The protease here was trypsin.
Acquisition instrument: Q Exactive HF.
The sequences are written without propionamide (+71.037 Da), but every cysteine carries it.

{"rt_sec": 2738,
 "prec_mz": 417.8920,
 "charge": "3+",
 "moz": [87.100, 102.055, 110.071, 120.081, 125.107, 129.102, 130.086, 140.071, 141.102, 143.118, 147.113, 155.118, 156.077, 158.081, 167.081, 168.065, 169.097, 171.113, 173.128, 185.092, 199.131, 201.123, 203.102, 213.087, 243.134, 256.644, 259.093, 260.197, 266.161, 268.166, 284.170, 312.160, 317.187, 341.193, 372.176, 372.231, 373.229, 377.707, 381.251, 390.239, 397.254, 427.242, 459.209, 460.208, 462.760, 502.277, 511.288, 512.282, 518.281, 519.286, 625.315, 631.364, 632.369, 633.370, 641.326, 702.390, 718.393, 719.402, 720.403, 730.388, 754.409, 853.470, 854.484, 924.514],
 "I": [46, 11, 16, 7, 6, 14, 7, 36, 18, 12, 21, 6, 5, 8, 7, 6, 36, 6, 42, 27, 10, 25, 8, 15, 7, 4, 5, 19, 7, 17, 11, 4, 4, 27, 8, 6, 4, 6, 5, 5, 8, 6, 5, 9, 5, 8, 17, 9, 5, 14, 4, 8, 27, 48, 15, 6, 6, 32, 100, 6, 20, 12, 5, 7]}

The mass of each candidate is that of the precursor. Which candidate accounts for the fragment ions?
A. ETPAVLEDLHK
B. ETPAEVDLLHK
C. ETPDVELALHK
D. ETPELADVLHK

The answer is ETPAVLEDLHK, option A.

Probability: 0.99
Ion assignments: 102.06 a1, 110.07 immonium H, 129.10 y1-H2O, 130.09 y1-NH3, 147.11 y1, 199.13 y3++, 203.10 a2, 213.09 b2-H2O, 256.64 y4++, 266.16 y2-H2O, 268.17 internal PAV, 284.17 y2, 312.16 y5-H2O++, 341.19 y9+++, 377.71 y6++, 381.25 internal PAVL, 397.25 y3, 427.24 y7++, 462.76 y8++, 502.28 y9-H2O++, 511.29 y9++, 512.28 y4, 625.32 internal PAVLED, 641.33 y5, 754.41 y6, 853.47 y7, 924.51 y8